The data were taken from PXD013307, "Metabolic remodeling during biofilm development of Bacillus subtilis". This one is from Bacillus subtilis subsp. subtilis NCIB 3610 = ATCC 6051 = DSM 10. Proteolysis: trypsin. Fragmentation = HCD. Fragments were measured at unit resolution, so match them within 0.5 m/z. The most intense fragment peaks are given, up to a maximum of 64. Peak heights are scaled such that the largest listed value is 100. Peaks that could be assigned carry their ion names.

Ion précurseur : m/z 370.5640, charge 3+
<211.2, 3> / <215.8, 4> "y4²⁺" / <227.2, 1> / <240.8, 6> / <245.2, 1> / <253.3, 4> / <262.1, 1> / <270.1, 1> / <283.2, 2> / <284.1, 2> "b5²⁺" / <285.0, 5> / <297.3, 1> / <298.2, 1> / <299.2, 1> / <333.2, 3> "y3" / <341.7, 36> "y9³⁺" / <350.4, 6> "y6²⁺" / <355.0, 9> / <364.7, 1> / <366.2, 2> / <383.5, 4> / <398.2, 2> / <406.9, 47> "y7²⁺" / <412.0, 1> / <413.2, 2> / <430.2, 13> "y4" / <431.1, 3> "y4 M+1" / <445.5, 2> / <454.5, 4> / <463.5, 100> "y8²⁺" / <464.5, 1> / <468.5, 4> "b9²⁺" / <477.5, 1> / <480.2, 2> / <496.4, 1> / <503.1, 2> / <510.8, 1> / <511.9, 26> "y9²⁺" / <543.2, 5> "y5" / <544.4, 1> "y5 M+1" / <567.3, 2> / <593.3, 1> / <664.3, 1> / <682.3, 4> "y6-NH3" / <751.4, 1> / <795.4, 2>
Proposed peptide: SPLIRIPASR, very high, 99%
Mods: none
Molecular formula: C49H88N16O13
Calculated monoisotopic mass: 1108.6717 Da
Matched intensity: 78%
Backbone bonds with an ion: 8 of 9
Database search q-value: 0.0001
Species: Bacillus subtilis
Measured neutral mass: 1108.670 Da
Residues whose order the peaks leave open: A8-S9